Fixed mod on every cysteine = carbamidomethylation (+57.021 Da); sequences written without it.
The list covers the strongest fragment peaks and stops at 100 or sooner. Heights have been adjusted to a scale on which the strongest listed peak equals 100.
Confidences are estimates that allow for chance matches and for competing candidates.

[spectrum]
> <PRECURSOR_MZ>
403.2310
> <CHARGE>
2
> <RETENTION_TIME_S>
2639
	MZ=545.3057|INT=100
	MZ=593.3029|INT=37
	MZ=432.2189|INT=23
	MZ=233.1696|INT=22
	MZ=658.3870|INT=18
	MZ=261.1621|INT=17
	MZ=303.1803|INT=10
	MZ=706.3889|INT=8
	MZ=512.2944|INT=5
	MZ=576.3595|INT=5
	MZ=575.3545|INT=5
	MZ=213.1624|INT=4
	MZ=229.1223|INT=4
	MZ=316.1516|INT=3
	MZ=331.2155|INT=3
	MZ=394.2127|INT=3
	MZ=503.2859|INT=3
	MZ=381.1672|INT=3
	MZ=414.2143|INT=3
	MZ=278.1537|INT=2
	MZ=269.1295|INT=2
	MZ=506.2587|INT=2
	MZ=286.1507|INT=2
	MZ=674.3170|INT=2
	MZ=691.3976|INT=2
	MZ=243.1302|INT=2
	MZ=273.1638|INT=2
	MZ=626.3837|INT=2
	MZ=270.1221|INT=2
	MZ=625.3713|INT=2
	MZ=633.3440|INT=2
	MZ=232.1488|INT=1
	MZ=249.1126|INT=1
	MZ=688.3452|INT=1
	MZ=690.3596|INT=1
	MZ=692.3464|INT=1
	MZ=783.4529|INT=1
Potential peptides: {"FLLEAGR": 0.95}
PTMs: none
Elemental formula: C37H60N10O10
Monoisotopic mass: 804.4494 Da
Error: -2.4 ppm
Matched intensity: 57%
Order taken from the database: A5-R7
Annotated peaks: 261.1621 is b2; 286.1507 is y3-NH3; 303.1803 is y3; 414.2143 is y4-H2O; 432.2189 is y4; 503.2859 is b4; 545.3057 is y5; 658.3870 is y6

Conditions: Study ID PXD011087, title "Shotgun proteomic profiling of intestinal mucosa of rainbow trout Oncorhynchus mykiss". The specimen is from Oncorhynchus mykiss. Experimental condition: material: posterior intestinal mucosa; treatment: Yersinia ruckeri biotype 1 (CSF007-82) bath exposure; time: 3 days post exposure; extract: FASP tryptic digest. Proteolysis was carried out with trypsin. Instrument | TripleTOF 5600.